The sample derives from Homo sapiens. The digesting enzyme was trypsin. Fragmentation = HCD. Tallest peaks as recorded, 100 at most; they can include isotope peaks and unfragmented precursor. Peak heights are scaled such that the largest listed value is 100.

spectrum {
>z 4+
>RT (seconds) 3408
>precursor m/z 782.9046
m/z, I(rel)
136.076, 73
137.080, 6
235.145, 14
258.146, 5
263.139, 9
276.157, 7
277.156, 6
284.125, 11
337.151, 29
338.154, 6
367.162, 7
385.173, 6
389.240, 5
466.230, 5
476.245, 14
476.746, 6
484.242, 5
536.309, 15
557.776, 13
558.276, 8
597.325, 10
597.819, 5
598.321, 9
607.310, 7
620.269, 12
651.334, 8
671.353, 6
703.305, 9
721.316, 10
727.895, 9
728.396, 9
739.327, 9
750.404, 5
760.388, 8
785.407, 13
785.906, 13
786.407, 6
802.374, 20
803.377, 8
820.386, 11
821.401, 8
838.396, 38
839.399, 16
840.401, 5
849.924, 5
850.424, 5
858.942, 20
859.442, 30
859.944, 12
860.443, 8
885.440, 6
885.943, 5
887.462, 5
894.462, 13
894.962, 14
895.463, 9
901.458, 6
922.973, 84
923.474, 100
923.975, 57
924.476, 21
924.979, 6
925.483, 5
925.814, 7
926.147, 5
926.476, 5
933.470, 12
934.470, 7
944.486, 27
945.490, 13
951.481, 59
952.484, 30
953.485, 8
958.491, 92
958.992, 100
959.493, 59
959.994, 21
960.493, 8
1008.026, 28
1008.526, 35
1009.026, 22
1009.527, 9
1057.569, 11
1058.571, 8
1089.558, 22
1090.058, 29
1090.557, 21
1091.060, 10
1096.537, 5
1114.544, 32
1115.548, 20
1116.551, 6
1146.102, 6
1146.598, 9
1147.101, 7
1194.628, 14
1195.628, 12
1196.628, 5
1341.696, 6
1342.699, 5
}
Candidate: EPQPGETVIYVAGAFDLFHIGHVDFLEK
Confidence in the match: strong, 90%
Other candidates: -
Mods: none; Molecular formula: C147H214N34O42; Intensity explained: 89%; Source protein: Ethanolamine-phosphate cytidylyltransferase (PCYT2, Q99447); Taxon: Homo sapiens; Observed mass: 3127.589 Da; Order taken from the database: E1-T7, E27-K28
Identified fragments:
276.16 → y_2
389.24 → y_3
536.31 → y_4
651.33 → y_5
750.40 → y_6
887.46 → y_7
944.49 → y_8
1057.57 → y_9
1194.63 → y_10
597.82 → y_10++
1341.70 → y_11
671.35 → y_11++
727.90 → y_12++
785.41 → y_13++
858.94 → y_14++
894.46 → y_15++
922.97 → y_16++
958.49 → y_17++
1008.03 → y_18++
1089.56 → y_19++
1146.10 → y_20++
739.33 → b_7
838.40 → b_8
951.48 → b_9
1114.54 → b_10
258.15 → y_2-H2O
337.15 → b_3-H2O
620.27 → b_6-H2O
721.32 → b_7-H2O
820.39 → b_8-H2O
933.47 → b_9-H2O
1096.54 → b_10-H2O
235.15 → int YV-CO
263.14 → int YV
277.16 → int IY
284.13 → int PGE
385.17 → int PGET
484.24 → int PGETV
597.33 → int PGETVI
136.08 → imm. Y
137.08 → imm. Y iso1
338.15 → b_3-H2O iso1
728.40 → y_12++ iso1
785.91 → y_13++ iso1
786.41 → y_13++ iso2
839.40 → b_8 iso1
840.40 → b_8 iso2
859.44 → y_14++ iso1
859.94 → y_14++ iso2
860.44 → y_14++ iso3
894.96 → y_15++ iso1
895.46 → y_15++ iso2
923.47 → y_16++ iso1
923.98 → y_16++ iso2
924.48 → y_16++ iso3
934.47 → b_9-H2O iso1
945.49 → y_8 iso1
952.48 → b_9 iso1
953.49 → b_9 iso2
958.99 → y_17++ iso1
959.49 → y_17++ iso2
959.99 → y_17++ iso3
1008.53 → y_18++ iso1
1009.03 → y_18++ iso2
1009.53 → y_18++ iso3
1058.57 → y_9 iso1
1090.06 → y_19++ iso1
1090.56 → y_19++ iso2
1091.06 → y_19++ iso3
1115.55 → b_10 iso1
1116.55 → b_10 iso2
1146.60 → y_20++ iso1
1147.10 → y_20++ iso2
1195.63 → y_10 iso1
1196.63 → y_10 iso2
1342.70 → y_11 iso1